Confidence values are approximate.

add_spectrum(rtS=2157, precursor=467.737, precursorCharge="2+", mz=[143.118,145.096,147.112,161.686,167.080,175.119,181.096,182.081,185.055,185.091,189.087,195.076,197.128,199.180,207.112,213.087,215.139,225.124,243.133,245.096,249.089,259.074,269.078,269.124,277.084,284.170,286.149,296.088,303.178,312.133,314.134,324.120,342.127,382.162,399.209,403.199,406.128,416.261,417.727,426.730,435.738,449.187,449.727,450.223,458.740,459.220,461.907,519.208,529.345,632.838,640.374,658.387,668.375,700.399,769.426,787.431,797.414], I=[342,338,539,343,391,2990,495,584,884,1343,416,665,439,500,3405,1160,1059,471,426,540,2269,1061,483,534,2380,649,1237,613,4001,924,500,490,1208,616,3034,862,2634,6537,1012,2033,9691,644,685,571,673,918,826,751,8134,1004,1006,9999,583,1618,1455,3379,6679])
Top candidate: M[+15.9949]EEIIQR (99%)
Calculated mass: 933.4590 Da
Share of listed intensity explained: 63%
Protein's organism: Homo sapiens
Measured neutral mass: 933.459 Da
Cleavage: one end was not made by the enzyme
Assignments: 175.119: y1, 213.087: b2-CH4SO, 215.139: EI-CO internal, 225.124: EI-H2O internal, 243.133: EI internal, 249.089: a2, 259.074: b2-H2O, 277.084: b2, 286.149: y2-NH3, 303.178: y2, 342.127: b3-CH4SO, 406.128: b3, 416.261: y3, 435.738: precursor-CH4SO++, 459.220: precursor-NH3++, 519.208: b4, 529.345: y4, 640.374: y5-H2O, 658.387: y5, 769.426: y6-H2O, 787.431: y6

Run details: The sample was sourced from Homo sapiens. Sample details: strain: HEK293T; material: cells (anti-FLAG pull-down from lysate); treatment: bait PAIP1-FLAG canonical (full-length). Digested with trypsin. Acquired on Q Exactive HF with HCD.